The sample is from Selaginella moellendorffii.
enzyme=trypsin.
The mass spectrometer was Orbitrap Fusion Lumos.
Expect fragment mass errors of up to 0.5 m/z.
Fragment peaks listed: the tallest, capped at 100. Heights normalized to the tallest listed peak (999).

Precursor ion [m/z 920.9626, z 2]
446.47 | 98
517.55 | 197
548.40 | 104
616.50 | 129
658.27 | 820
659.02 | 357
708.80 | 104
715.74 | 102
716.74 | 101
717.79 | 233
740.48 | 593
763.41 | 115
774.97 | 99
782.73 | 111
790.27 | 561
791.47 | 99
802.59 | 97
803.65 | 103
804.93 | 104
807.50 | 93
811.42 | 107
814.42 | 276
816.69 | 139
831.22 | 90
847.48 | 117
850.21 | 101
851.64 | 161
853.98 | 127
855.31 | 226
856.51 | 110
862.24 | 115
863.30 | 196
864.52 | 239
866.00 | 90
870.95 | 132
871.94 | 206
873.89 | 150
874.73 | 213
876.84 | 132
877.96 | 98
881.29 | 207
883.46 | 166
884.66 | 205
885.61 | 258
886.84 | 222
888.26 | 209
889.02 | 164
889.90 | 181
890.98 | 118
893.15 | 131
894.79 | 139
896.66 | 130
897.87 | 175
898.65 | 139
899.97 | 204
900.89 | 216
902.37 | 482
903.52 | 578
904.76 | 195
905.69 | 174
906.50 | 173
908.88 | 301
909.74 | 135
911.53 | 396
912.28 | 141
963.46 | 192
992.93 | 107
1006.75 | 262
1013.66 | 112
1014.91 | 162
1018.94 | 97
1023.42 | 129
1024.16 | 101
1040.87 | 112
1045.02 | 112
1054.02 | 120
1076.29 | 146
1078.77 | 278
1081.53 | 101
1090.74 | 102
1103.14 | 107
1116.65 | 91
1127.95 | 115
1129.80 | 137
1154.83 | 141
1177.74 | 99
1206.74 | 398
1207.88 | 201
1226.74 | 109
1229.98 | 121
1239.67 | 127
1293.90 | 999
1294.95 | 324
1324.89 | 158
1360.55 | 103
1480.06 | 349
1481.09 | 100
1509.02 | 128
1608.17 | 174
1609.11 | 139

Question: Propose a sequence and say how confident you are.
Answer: YVVWSQDM[Oxidation]EAVALVSK 99%

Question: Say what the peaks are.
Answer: 446.47 is y4, 517.55 is y5, 616.50 is y6, 816.69 is y8, 1078.77 is y10, 1206.74 is y11, 1293.90 is y12, 1480.06 is y13, 740.48 is y13++, 790.27 is y14++, 548.40 is b4, 763.41 is b6, 1154.83 is b9, 1324.89 is b11, 1509.02 is b13, 1608.17 is b14, 911.53 is precursor-H2O++, 1207.88 is y11 13C, 1294.95 is y12 13C, 1481.09 is y13 13C, 1609.11 is b14 13C